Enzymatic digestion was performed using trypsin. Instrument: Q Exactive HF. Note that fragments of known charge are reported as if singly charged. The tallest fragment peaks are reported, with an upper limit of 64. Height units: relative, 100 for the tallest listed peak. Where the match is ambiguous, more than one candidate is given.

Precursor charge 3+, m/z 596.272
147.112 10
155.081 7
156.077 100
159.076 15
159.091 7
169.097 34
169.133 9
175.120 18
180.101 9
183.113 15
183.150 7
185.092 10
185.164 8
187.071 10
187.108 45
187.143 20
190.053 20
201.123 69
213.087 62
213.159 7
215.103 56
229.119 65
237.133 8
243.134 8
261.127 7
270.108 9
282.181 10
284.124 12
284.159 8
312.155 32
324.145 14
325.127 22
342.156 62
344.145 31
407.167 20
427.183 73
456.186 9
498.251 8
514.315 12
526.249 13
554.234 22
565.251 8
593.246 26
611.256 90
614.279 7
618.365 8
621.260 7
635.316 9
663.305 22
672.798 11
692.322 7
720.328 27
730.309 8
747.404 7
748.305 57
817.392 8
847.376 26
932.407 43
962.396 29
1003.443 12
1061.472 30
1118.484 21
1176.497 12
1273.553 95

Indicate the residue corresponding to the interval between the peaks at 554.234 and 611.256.
The separation is 57.022, consistent with glycine (G) at residue mass 57.021.

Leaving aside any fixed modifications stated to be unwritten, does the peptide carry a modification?
None.

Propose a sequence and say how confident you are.
VDIDAPDVDVHGPDWH (confident, 99%)

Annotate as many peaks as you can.
156.077 y1, 342.156 y2, 554.234 y4, 611.256 y5, 748.305 y6, 847.376 y7, 962.396 y8, 1061.472 y9, 1176.497 y10, 1273.553 y11, 672.798 y12++, 730.309 y13++, 215.103 b2, 324.145 y2-H2O, 593.246 y5-H2O, 187.108 a2, 155.081 internal GP, 159.076 internal DA-CO, 169.097 internal AP, 185.092 internal PD-CO, 187.071 internal DA, 201.123 internal DI-CO, 213.087 internal PD, 229.119 internal DI, 237.133 internal VH, 270.108 internal GPD, 284.124 internal DAP, 312.155 internal PDV, 344.145 internal DID, 407.167 internal HGPD, 427.183 internal PDVD, 456.186 internal GPDW, 526.249 internal PDVDV, 663.305 internal PDVDVH, 159.091 Imm-W

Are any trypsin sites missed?
No.

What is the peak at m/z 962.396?
m/z 962.396, ion y8, the last 8 residues (DVHGPDWH), charge 1+.

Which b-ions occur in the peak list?
b2.

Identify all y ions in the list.
y1, y2, y4, y5, y6, y7, y8, y9, y10, y11, y12 and y13.